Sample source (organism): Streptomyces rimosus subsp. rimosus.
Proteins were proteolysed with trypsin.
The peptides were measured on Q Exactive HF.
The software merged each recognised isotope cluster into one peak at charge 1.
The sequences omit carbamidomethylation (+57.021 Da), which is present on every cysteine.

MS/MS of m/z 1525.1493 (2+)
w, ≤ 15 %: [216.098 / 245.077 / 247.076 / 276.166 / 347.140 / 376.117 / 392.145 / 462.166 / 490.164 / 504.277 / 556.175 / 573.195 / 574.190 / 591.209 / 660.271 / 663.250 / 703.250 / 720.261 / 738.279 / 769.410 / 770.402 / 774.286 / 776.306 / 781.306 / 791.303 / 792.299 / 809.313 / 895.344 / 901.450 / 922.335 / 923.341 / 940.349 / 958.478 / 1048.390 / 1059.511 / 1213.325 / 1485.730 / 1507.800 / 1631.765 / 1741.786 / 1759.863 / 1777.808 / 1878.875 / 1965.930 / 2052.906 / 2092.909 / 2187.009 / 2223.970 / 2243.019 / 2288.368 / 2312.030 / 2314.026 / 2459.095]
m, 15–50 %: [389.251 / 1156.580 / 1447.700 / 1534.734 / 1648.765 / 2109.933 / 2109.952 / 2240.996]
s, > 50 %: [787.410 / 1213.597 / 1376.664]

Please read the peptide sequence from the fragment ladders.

The precursor has m/z 1525.1493 and charge 2+, which gives a neutral mass of 3048.284 Da.

The y series is read from the C-terminus and starts from water plus a proton (19.018):
y2 276.166: +257.148 = possibly E + K, or R + T
y3 389.251: +113.085 = L/I
y4 504.277: +115.026 = D
y6 787.410: +283.133 = possibly P + W
y7 901.450: +114.040 = N
y8 958.478: +57.028 = G
y9 1059.511: +101.033 = T
y10 1156.580: +97.069 = P
y11 1213.597: +57.017 = G
y12 1376.664: +163.067 = Y
y13 1447.700: +71.036 = A
y14 1534.734: +87.034 = S
y15 1648.765: +114.031 = N
y16 1777.808: +129.043 = E
y17 1878.875: +101.067 = T
y(n) 2109.952: +231.077 = possibly A + C(+57.02)
y(n) 2240.996: +131.044 = M
y(n) 2312.030: +71.034 = A
y(n) 2459.095: +147.065 = F
Step from the last y ion to MH+: 590.20 = an unresolved gap

Starting from a proton (1.007), the b series reads from the N-terminus:
b2 216.098: +215.091 = possibly N + T, or Q + S
b3 347.140: +131.042 = M
b4 462.166: +115.026 = D
b5 591.209: +129.043 = E
b6 738.279: +147.070 = F
b7 809.313: +71.034 = A
b8 940.349: +131.036 = M

Combined: [gap 215.091]MDEFAM[gap 231.077]TENSAYGPTGN[gap 283.133]DL[gap 257.148]. These steps give only the mass of each gap. L stands for leucine or isoleucine, which have the same mass.

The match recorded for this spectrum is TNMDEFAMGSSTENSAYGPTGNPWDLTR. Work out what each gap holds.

Gap 215.091 -> TN (215.091)
Gap 231.077 -> GSS (231.086)
Gap 283.133 -> PW (283.132)
Gap 257.148 -> TR (257.149)
Its calculated mass is 3048.287 Da, and the precursor gives 3048.284.

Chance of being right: 99%
Fragment assignments:
216.098  b2
245.077  internal DE
247.076  internal MD
276.166  y2
347.140  b3
376.117  internal MDE
389.251  y3
392.145  internal DEF
462.166  b4
490.164  internal NMDE
504.277  y4
573.195  b5-H2O
574.190  b5-NH3
591.209  b5
720.261  b6-H2O
738.279  b6
769.410  y6-H2O
787.410  y6
791.303  b7-H2O
792.299  b7-NH3
809.313  b7
901.450  y7
922.335  b8-H2O
923.341  b8-NH3
940.349  b8
958.478  y8
1059.511  y9
1156.580  y10
1213.597  y11
1376.664  y12
1447.700  y13
1534.734  y14
1631.765  y15-NH3
1648.765  y15
1777.808  y16
1878.875  y17
2052.906  y19
2092.909  y20-NH3
2109.952  y20
2223.970  y21-NH3
2240.996  y21
2312.030  y22
2459.095  y23